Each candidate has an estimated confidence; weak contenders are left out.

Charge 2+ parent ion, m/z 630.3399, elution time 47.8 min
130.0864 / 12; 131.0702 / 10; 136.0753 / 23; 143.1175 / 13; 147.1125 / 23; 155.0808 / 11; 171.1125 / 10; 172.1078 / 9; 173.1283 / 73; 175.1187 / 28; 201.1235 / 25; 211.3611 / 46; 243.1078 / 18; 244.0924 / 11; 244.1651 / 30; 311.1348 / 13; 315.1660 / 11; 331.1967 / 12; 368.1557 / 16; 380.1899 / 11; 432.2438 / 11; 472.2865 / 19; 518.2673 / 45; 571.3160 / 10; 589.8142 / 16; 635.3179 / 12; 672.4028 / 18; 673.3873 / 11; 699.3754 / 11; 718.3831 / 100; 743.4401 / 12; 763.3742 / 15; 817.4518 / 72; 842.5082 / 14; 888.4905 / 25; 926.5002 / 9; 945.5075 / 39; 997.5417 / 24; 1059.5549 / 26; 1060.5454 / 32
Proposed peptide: SLNGAVSLGTNAR
Estimated confidence: very high
Chemical formula: C51H90N18O19; Monoisotopic mass: 1258.6630 Da; Precursor error: +1.8 ppm; From protein: Activity-dependent neuroprotector homeobox protein (Adnp, Q9Z103); Protein positions: 204-216; Protein's organism: Mus musculus
Fragment ions: 175.1187 = y1, 518.2673 = y5, 718.3831 = y7, 817.4518 = y8, 888.4905 = y9, 945.5075 = y10, 1059.5549 = y11, 201.1235 = b2, 315.1660 = b3, 173.1283 = a2, 143.1175 = int. AV-CO, 171.1125 = int. AV, 243.1078 = int. NGA

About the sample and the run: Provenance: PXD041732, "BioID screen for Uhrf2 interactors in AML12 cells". The sample under study is from Mus musculus. Sample details: strain: AML12; material: hepatocyte cell line cells; genotype: doxycycline-inducible Uhrf2-BioID; treatment: doxycycline + MG-132; dose: doxycycline 10 ug/ml, MG-132 5 uM; medium: DMEM, 10% FBS, 1% penicillin/streptomycin, 50 uM biotin; extract: streptavidin pull-down of biotinylated proteins. The sample was digested using trypsin. Acquisition was done on Q Exactive HF.